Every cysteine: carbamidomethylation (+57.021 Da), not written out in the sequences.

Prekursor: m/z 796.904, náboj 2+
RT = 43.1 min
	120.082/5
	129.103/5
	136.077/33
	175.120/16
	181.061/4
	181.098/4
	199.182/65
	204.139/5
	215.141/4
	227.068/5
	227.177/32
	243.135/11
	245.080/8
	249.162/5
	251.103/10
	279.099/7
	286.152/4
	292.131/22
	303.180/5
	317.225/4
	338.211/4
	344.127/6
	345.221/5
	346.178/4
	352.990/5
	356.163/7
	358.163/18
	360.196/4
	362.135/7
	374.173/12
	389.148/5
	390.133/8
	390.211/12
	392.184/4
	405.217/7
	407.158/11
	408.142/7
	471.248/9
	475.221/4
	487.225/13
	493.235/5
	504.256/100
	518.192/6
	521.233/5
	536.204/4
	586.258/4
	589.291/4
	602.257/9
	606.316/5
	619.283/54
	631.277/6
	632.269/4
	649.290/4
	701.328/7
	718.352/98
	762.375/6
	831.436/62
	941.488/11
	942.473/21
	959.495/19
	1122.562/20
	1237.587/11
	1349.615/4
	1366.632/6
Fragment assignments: y1 at 175.120; y2 at 303.180; y3 at 390.211; y4 at 504.256; y5 at 619.283; y6 at 718.352; y7 at 831.436; y8 at 959.495; y9 at 1122.562; y10 at 1237.587; y11 at 1366.632; b2 at 227.177; b4 at 471.248; b6 at 762.375; y2-NH3 at 286.152; y4-NH3 at 487.225; y5-NH3 at 602.257; y6-NH3 at 701.328; y8-H2O at 941.488; y8-NH3 at 942.473; y11-NH3 at 1349.615; b3-H2O at 338.211; a2 at 199.182; LE-CO internal at 215.141; ED-H2O internal at 227.068; LE internal at 243.135; ED internal at 245.080; DY-CO internal at 251.103; DY internal at 279.099; YQ internal at 292.131; LED internal at 358.163; EDY-H2O internal at 390.133; YQI internal at 405.217; DYQ internal at 407.158; EDY internal at 408.142; EDYQ internal at 536.204; Y immonium at 136.077
Leading candidate: LLEDYQIVDNSQR
Est. probability: 99%
Modified residues: none
From protein: Spartin (SPART, Q8N0X7)
Residues: 624-636
Neutral mass: 1591.793 Da
Stretches of unproven order: none

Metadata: The sample analysed here came from Homo sapiens. Fragment ions were generated by HCD.